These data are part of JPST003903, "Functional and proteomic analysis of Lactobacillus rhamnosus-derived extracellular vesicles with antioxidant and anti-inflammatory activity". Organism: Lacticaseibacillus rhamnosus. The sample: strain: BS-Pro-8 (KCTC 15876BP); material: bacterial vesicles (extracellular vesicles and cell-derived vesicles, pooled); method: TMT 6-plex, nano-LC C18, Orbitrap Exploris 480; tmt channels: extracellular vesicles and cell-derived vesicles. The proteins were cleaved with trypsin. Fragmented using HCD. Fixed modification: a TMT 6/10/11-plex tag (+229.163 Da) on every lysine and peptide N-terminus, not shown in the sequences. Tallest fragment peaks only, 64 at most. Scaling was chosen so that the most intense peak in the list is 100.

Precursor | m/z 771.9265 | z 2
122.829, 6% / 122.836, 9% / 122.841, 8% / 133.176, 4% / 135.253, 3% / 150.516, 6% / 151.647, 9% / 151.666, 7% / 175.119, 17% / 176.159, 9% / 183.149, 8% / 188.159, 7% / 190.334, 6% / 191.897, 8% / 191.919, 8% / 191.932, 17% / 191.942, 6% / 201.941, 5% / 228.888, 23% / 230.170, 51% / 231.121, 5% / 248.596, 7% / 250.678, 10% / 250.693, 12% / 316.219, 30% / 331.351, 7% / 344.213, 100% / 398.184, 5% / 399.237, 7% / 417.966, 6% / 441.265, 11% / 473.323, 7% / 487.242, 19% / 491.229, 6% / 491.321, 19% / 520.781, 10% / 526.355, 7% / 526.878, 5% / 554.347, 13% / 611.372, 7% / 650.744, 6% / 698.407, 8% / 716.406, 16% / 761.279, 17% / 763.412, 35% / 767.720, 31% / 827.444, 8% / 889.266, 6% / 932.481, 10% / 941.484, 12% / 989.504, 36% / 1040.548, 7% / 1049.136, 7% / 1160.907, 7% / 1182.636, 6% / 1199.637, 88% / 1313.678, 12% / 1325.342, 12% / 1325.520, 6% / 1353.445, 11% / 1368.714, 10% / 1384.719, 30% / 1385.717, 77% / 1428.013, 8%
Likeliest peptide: NPIGSENVSGLAR, 99%
Modified residues: only the fixed ones
Elemental formula: C62[13C]4H112N19[15N]O22
Theoretical neutral mass: 1541.8365 Da
Error: +1.3 ppm
Intensity explained: 49%
Backbone bonds with an ion: 9 of 12
Annotation: y1 = 175.119; y7 = 716.406; y9 = 932.481; y10 = 989.504; y12 = 1199.637; b1 = 344.213; b2 = 441.265; b3 = 554.347; b4 = 611.372; b5 = 698.407; b6 = 827.444; b7 = 941.484; b8 = 1040.548; b12 = 1368.714; y4-NH3 = 399.237; a1 = 316.219; a3 = 526.355; prec-NH3^2 = 763.412; cleaved tag = 230.170